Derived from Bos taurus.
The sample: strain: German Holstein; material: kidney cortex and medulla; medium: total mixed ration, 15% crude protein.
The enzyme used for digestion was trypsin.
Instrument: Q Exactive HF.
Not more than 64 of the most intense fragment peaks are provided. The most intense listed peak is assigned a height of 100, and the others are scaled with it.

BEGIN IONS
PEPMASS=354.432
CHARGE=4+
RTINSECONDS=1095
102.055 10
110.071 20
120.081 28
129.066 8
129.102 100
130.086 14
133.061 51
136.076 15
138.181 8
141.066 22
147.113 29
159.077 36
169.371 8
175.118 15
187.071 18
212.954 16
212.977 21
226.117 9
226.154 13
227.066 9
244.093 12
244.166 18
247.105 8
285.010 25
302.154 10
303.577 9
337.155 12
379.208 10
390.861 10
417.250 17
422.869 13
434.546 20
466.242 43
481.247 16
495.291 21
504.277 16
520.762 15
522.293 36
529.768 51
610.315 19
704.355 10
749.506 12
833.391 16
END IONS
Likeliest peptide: IDQPKETHSFGR [near certain]
PTMs: none | Elemental formula: C61H95N19O20 | Calculated monoisotopic mass: 1413.7001 Da | Matched intensity: 30% | Bond coverage: 9 of 11 | Measured neutral mass: 1413.699 Da | Residues the ladder does not order: D2-Q3, F10-G11
Peak annotations:
102.06	imm E
110.07	imm H
120.08	imm F
175.12	y1
302.15	y5^2+
379.21	y3
434.55	y11^3+
466.24	y4
481.25	y8^2+
520.76	y9-18^2+
529.77	y9^2+
704.36	y6
833.39	y7